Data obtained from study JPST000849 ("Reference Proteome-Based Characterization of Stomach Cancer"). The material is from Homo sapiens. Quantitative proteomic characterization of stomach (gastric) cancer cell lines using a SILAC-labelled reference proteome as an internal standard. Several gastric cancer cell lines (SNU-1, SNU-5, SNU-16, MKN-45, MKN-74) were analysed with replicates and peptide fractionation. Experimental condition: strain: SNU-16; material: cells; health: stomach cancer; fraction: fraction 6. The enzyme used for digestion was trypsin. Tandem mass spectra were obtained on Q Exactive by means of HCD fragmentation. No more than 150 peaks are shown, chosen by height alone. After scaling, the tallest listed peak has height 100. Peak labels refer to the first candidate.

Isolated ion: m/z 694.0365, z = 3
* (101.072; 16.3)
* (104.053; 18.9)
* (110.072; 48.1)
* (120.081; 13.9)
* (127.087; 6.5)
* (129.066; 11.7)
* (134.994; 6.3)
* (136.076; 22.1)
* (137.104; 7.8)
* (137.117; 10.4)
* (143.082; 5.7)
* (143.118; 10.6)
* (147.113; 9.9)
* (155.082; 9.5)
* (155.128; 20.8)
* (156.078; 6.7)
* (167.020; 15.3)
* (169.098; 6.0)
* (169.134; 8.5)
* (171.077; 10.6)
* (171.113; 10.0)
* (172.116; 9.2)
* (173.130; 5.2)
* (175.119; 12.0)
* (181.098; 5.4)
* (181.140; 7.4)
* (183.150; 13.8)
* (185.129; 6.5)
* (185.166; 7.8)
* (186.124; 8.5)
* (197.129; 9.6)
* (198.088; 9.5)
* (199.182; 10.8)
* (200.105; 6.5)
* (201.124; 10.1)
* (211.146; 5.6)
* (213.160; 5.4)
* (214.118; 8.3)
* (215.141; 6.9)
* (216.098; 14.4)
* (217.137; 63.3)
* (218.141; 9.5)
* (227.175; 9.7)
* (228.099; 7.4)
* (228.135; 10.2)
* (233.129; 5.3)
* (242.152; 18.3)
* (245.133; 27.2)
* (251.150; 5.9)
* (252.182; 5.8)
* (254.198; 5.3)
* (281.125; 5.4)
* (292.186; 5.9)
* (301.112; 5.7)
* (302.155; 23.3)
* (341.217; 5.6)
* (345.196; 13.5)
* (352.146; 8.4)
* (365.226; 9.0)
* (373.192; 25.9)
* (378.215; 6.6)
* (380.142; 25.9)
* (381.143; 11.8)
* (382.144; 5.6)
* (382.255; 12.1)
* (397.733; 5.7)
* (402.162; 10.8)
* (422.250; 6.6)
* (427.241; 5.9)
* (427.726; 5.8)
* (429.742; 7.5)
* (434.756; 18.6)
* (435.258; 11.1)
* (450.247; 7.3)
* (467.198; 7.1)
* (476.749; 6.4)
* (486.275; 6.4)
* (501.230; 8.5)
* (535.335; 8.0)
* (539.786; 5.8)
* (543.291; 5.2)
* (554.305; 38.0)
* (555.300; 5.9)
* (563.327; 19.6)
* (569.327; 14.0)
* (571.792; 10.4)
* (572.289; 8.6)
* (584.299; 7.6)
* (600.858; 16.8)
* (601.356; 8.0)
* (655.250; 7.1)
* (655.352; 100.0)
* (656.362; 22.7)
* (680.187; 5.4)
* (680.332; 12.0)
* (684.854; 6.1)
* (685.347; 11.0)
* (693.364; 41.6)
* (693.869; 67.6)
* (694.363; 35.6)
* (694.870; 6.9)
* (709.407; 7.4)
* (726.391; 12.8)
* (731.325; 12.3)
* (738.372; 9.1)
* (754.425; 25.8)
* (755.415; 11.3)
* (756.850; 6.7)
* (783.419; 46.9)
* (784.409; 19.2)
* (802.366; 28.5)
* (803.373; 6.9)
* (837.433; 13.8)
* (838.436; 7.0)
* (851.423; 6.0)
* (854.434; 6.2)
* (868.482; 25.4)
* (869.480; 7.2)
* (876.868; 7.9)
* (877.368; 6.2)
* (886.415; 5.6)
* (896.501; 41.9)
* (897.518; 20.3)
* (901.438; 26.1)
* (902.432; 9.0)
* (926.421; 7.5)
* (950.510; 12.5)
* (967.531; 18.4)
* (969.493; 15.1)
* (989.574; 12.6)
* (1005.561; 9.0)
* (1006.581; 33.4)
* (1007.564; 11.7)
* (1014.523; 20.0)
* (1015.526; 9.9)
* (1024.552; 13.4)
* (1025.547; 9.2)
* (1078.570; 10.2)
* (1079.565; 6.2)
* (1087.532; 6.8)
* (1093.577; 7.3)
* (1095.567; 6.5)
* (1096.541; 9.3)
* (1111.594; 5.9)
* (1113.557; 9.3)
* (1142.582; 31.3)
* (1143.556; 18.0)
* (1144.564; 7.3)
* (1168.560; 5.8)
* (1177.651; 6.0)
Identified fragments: 101.072 a2, 110.072 Imm-H, 129.066 b2, 136.076 Imm-Y, 137.117 y1-H2O, 155.128 y1, 198.088 internal-AGS-H2O, 216.098 internal-AGS, 242.152 b3, 254.198 y2, 301.112 internal-GDQ, 365.226 y3-NH3, 382.255 y3, 402.162 internal-TGDQ, 422.250 a5, 450.247 b5, 476.749 y9-NH3 2+, 535.335 a6, 554.305 y5, 563.327 b6, 584.299 y12-NH3 2+, 655.352 y6, 726.391 b7, 754.425 y7, 783.419 b8, 851.423 y8-NH3, 896.501 b9, 967.531 b10, 969.493 y9, 1024.552 b11, 1025.547 b11 13C, 1093.577 b12-H2O, 1095.567 y11-H2O, 1096.541 y11-NH3, 1111.594 b12, 1113.557 y11
Best candidate: AGIAHLYGIAGSTNVTGDQVK[Label:13C(6)15N(2)], confident, 99%
Mods: a heavy SILAC label on K21 | Formula: C84[13C]6H146N24[15N]2O30 | Calculated monoisotopic mass: 2079.0840 Da | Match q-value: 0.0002 | Species: Homo sapiens | Measured neutral mass: 2079.088 Da | Residues whose order the peaks leave open: A1-G2, A4-H5, T13-N14, G17-D18